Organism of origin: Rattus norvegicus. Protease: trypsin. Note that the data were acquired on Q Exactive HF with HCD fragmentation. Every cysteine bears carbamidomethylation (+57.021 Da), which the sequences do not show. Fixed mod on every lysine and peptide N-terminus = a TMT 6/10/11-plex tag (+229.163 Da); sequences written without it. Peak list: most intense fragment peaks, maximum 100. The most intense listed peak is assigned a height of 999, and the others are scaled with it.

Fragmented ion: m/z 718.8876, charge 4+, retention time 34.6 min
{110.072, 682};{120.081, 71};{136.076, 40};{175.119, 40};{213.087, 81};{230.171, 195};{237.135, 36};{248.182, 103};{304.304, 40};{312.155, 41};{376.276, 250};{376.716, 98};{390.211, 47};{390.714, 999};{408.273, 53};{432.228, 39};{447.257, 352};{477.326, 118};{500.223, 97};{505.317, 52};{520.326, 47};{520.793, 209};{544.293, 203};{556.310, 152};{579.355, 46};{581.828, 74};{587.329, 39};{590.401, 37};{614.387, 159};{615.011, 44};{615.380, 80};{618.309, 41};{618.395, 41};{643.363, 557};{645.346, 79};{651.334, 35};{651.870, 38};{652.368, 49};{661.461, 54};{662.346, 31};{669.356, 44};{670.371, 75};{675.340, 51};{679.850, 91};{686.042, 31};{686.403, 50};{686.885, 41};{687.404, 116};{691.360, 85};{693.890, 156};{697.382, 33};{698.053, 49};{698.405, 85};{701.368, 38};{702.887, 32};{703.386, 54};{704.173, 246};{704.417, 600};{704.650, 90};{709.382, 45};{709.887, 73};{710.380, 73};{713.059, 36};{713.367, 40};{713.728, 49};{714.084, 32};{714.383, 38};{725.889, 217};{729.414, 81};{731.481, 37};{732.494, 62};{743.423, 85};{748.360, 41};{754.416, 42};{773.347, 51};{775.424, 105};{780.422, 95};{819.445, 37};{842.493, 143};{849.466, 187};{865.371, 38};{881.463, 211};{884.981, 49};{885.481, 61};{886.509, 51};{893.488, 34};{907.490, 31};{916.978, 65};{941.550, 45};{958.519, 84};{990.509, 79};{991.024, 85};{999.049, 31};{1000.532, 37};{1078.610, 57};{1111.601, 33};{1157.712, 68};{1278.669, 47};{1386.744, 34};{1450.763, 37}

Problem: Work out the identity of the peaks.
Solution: 376.276 -> y1 | 477.326 -> y2 | 614.387 -> y3 | 729.414 -> y4 | 842.493 -> y5 | 941.550 -> y6 | 1078.610 -> y7 | 1450.763 -> y10 | 725.889 -> y10(2+) | 775.424 -> y11(2+) | 881.463 -> y13(2+) | 916.978 -> y14(2+) | 990.509 -> y15(2+) | 544.293 -> b4 | 643.363 -> b5 | 780.422 -> b6 | 390.714 -> b6(2+) | 447.257 -> b7(2+) | 520.793 -> b8(2+) | 1111.601 -> b9 | 556.310 -> b9(2+) | 662.346 -> b11(2+) | 693.890 -> y10-CH4SO(2+) | 743.423 -> y11-CH4SO(2+) | 849.466 -> y13-CH4SO(2+) | 884.981 -> y14-CH4SO(2+) | 958.519 -> y15-CH4SO(2+) | 702.887 -> b12-H2O(2+) | 714.383 -> precursor-H2O(4+) | 213.087 -> int PD | 237.135 -> int VH | 312.155 -> int PDV | 110.072 -> immonium H | 120.081 -> immonium F | 230.171 -> intact tag | 703.386 -> b12-H2O(2+) isotope | 885.481 -> y14-CH4SO(2+) isotope

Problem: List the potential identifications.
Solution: GGAEVHIFAPDVPQM[+15.9949]HVIDHTK - 0.99

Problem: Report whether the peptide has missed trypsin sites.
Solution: None present.

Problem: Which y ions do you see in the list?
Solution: y1, y2, y3, y4, y5, y6, y7, y10, y11, y13, y14 and y15.